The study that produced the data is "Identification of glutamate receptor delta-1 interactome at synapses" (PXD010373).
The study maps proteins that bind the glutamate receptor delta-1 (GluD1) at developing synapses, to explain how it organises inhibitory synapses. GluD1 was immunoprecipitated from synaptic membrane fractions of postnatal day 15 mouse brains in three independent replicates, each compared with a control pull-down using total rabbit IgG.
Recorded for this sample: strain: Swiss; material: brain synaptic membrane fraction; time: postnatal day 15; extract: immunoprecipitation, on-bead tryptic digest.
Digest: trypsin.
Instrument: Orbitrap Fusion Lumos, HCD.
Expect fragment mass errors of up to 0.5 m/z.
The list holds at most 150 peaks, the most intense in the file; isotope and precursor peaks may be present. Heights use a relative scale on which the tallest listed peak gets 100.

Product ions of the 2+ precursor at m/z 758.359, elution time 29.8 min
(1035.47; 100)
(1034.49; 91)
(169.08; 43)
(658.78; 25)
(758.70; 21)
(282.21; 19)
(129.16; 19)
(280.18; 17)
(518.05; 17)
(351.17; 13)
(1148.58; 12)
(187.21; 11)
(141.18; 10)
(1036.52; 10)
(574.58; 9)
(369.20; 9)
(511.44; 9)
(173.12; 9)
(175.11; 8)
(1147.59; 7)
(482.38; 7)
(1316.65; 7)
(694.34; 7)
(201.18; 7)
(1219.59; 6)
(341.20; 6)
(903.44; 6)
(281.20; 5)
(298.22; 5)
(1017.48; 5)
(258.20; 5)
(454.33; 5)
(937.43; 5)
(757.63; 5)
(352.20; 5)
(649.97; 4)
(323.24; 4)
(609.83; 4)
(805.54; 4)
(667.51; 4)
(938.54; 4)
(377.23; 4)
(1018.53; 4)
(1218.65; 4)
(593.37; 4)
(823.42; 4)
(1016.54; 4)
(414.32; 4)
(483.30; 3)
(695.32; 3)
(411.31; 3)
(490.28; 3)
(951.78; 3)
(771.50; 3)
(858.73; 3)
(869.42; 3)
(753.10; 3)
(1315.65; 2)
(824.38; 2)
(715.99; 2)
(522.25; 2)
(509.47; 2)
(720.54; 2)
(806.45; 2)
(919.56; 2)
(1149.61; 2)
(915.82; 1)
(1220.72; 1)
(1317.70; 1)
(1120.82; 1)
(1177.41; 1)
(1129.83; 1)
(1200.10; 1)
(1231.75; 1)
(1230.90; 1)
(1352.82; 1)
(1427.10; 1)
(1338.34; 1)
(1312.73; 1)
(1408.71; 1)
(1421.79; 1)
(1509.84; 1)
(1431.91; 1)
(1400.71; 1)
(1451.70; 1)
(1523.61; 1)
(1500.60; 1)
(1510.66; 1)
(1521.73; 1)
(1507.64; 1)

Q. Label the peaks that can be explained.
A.
ion	m/z
a2	173.12
y1	175.11
b2	201.18
b3-H2O	280.18
b3	298.22
a4	341.20
b4-H2O	351.17
b4	369.20
a5	454.33
b5	482.38
y9++	518.05
y4	522.25
y10++	574.58
y5	593.37
y11++	609.83
y12++	658.78
y6	694.34
y6 M+1	695.32
y7	823.42
y7 M+1	824.38
y8	937.43
y9-H2O	1016.54
y9-NH3	1017.48
y9-NH3 M+1	1018.53
y9	1034.49
y10	1147.59
y11	1218.65
y12	1315.65

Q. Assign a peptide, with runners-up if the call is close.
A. EAPALPNETAMSER
Match confidence: 99%